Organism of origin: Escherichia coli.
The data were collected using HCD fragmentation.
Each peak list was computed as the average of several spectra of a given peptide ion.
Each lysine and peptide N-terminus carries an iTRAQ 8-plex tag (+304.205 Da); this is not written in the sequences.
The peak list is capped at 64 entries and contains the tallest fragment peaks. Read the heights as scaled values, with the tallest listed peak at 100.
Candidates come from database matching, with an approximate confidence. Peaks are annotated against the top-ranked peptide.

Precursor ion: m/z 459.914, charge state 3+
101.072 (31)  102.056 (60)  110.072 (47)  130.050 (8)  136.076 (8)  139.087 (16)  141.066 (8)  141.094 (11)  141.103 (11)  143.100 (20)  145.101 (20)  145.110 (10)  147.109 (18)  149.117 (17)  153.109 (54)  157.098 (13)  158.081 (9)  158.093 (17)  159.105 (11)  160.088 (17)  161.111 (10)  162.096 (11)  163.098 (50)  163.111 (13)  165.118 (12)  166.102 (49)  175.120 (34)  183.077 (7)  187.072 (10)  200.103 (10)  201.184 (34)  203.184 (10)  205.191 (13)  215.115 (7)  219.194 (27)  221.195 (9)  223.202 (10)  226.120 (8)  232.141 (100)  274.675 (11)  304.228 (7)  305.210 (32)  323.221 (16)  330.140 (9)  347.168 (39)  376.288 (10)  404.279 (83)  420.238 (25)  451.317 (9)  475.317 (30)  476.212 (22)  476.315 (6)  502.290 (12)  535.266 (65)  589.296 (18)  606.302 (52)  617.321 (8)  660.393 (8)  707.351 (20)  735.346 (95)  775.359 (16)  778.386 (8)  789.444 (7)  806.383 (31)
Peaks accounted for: y1 = 175.120, y2 = 232.141, y3 = 347.168, y4 = 476.212, y5 = 589.296, y7 = 775.359, b1 = 404.279, b2 = 475.317, b4 = 660.393, b5 = 789.444, y1-17 = 158.093, y2-17 = 215.115, y3-17 = 330.140, a1 = 376.288, Imm-Q = 101.072, Imm-E = 102.056, intact tag = 305.210, b2 isotope = 476.315
Potential peptides:
  VAQGELEN[Deamidated]GR [very high, 99%]
Mods: deamidation on N8
Monoisotopic mass: 1376.7203 Da
Bonds covered: 9 of 9